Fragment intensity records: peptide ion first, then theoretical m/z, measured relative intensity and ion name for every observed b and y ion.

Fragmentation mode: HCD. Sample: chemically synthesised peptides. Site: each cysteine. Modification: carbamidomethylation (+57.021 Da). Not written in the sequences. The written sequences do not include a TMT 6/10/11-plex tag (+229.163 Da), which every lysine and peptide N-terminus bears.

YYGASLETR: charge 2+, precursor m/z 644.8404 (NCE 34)
175.1190 260 y(1)+
276.1666 999 y(2)+
393.2336 280 b(1)+
405.2092 20 y(3)+
518.2933 10 y(4)+
556.2969 110 b(2)+
605.3253 30 y(5)+
613.3184 60 b(3)+
676.3624 30 y(6)+
684.3555 130 b(4)+
733.3839 130 y(7)+
771.3875 230 b(5)+
884.4716 140 b(6)+
896.4472 230 y(8)+
1013.5141 400 b(7)+
1114.5618 60 b(8)+

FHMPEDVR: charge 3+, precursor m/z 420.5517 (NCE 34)
175.1190 140 y(1)+
257.6524 290 b(2)++
274.1874 999 y(2)+
308.1585 290 y(5)++
323.1726 10 b(3)++
377.2386 519 b(1)+
389.2143 120 y(3)+
493.7338 20 b(6)++
514.2975 909 b(2)+
518.2569 150 y(4)+
615.3097 539 y(5)+
645.3380 90 b(3)+
746.3502 30 y(6)+

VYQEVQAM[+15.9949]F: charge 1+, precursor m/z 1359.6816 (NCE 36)
313.1216 10 y(2)+
329.2386 480 b(1)+
492.3019 360 b(2)+
620.3605 509 b(3)+
749.4031 999 b(4)+
848.4716 410 b(5)+
976.5301 340 b(6)+
1047.5673 110 b(7)+

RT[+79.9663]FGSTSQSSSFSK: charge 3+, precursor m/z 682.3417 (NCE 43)
193.6393 140 b(1)++
284.1463 150 b(2)++
357.6805 30 b(3)++
376.2757 709 y(1)+
386.1913 120 b(4)++
386.2713 140 b(1)+
463.3078 999 y(2)+
610.3762 350 y(3)+
697.4082 350 y(4)+
784.4402 240 y(5)+
871.4723 200 y(6)+

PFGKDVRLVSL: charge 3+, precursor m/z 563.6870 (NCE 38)
132.1019 34 y(1)+
219.1339 102 y(2)+
444.7890 45 b(4)++
474.2914 23 b(2)+
502.3025 999 b(5)++
531.3129 11 b(3)+
551.8367 68 b(6)++
587.3875 11 y(5)+
608.3848 57 y(9)++
629.8873 11 b(7)++
681.9189 34 y(10)++
686.4559 454 y(6)+

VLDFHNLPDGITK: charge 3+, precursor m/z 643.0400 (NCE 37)
329.2386 80 b(1)+
376.2757 210 y(1)+
421.2421 669 b(5)++
430.2580 90 y(6)++
442.3227 50 b(2)+
477.3234 450 y(2)+
478.2636 999 b(6)++
486.8000 10 y(7)++
534.8056 100 b(7)++
557.3496 779 b(3)+
590.4075 60 y(3)+
647.4290 430 y(4)+
704.4180 839 b(4)+
762.4559 170 y(5)+
841.4769 120 b(5)+
859.5087 689 y(6)+
955.5199 60 b(6)+
972.5927 40 y(7)+
1068.6040 20 b(7)+
1086.6356 20 y(8)+

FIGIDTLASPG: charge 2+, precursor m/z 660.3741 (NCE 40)
173.0921 999 y(2)+
260.1241 120 y(3)+
377.2386 250 b(1)+
490.3227 180 b(2)+
547.3442 320 b(3)+
660.4282 210 b(4)+
775.4551 500 b(5)+
876.5028 370 b(6)+
989.5869 100 b(7)+
1060.6240 60 b(8)+

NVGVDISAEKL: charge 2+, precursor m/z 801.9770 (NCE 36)
344.2131 919 b(1)+
443.2816 450 b(2)+
489.3598 480 y(2)+
500.3030 380 b(3)+
599.3714 280 b(4)+
618.4024 220 y(3)+
689.4395 190 y(4)+
714.3984 999 b(5)+
736.4297 310 b(10)++
776.4716 400 y(5)+
827.4824 200 b(6)+
889.5556 500 y(6)+
914.5145 150 b(7)+
985.5516 100 b(8)+
1004.5825 260 y(7)+
1103.6510 60 y(8)+
1114.5941 160 b(9)+
1160.6724 340 y(9)+
1259.7408 130 y(10)+

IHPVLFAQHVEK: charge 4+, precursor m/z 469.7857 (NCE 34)
240.6602 80 b(2)++
289.1866 70 b(3)++
338.7208 240 b(4)++
343.2543 380 b(1)+
371.2265 250 y(4)++
376.2757 230 y(1)+
395.2628 230 b(5)++
424.9187 60 b(9)+++
435.2558 30 y(5)++
457.9415 10 b(10)+++
466.2765 120 y(10)+++
468.7971 200 b(6)++
470.7743 150 y(6)++
480.3132 999 b(2)+
504.3156 190 b(7)++
505.3183 779 y(2)+
544.3085 280 y(7)++
568.3449 120 b(8)++
600.8505 559 y(8)++
604.3867 460 y(3)+
636.8744 10 b(9)++
650.3848 160 y(9)++
676.4344 40 b(4)+
698.9111 40 y(10)++
741.4457 160 y(4)+
789.5184 30 b(5)+
869.5042 30 y(5)+
940.5413 20 y(6)+
1007.6240 20 b(7)+
1135.6825 20 b(8)+

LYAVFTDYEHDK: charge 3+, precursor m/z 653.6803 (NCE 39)
314.6844 889 y(3)++
343.2543 280 b(1)+
376.2757 769 y(1)+
379.2057 80 y(4)++
460.7374 150 y(5)++
491.3027 939 y(2)+
506.3176 280 b(2)+
518.2509 50 y(6)++
568.7747 50 y(7)++
577.3547 799 b(3)+
628.3616 599 y(3)+
642.3089 60 y(8)++
676.4232 999 b(4)+
691.8431 20 y(9)++
727.3617 20 y(10)++
734.8691 20 b(10)++
757.4042 190 y(4)+
792.3826 30 b(11)++
808.8933 20 y(11)++
823.4915 280 b(5)+
920.4675 80 y(5)+
924.5392 60 b(6)+
1035.4945 80 y(6)+
1039.5662 460 b(7)+
1136.5421 70 y(7)+
1202.6295 50 b(8)+
1283.6106 50 y(8)+
1331.6721 80 b(9)+

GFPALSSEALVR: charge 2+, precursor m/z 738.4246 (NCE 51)
175.1190 799 y(1)+
274.1874 100 y(2)+
287.1917 999 b(1)+
387.2714 40 y(3)+
434.2601 829 b(2)+
458.3085 190 y(4)+
531.3129 130 b(3)+
587.3511 30 y(5)+
602.3500 939 b(4)+
674.3832 30 y(6)+
715.4340 190 b(5)+
761.4152 40 y(7)+
802.4661 100 b(6)+
874.4993 20 y(8)+
889.4981 50 b(7)+
945.5364 20 y(9)+
1018.5406 40 b(8)+
1042.5891 40 y(10)+

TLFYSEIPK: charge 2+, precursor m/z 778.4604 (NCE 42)
331.2179 529 b(1)+
376.2757 190 y(1)+
444.3019 420 b(2)+
473.3285 999 y(2)+
586.4125 70 y(3)+
591.3704 270 b(3)+
715.4551 20 y(4)+
754.4337 120 b(4)+
802.4872 40 y(5)+
841.4657 110 b(5)+
965.5505 20 y(6)+
970.5083 170 b(6)+
1083.5924 40 b(7)+

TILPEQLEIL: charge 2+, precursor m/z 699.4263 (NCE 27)
132.1019 50 y(1)+
245.1860 300 y(2)+
331.2179 12 b(1)+
374.2286 25 y(3)+
444.3019 50 b(2)+
487.3126 12 y(4)+
557.3860 999 b(3)+
783.4814 287 b(5)+
841.4666 37 y(7)+
911.5400 825 b(6)+
1024.6240 187 b(7)+
1153.6666 675 b(8)+

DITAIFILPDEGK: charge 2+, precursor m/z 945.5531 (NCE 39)
345.1971 779 b(1)+
376.2757 160 y(1)+
433.2972 370 y(2)+
458.2812 360 b(2)+
559.3289 509 b(3)+
562.3398 509 y(3)+
630.3660 909 b(4)+
677.3668 70 y(4)+
743.4501 709 b(5)+
774.4195 999 y(5)+
887.5035 300 y(6)+
890.5185 549 b(6)+
1000.5876 120 y(7)+
1003.6025 280 b(7)+
1116.6866 110 b(8)+
1147.6560 170 y(8)+
1260.7401 60 y(9)+
1328.7664 10 b(10)+
1331.7772 30 y(10)+
1432.8250 30 y(11)+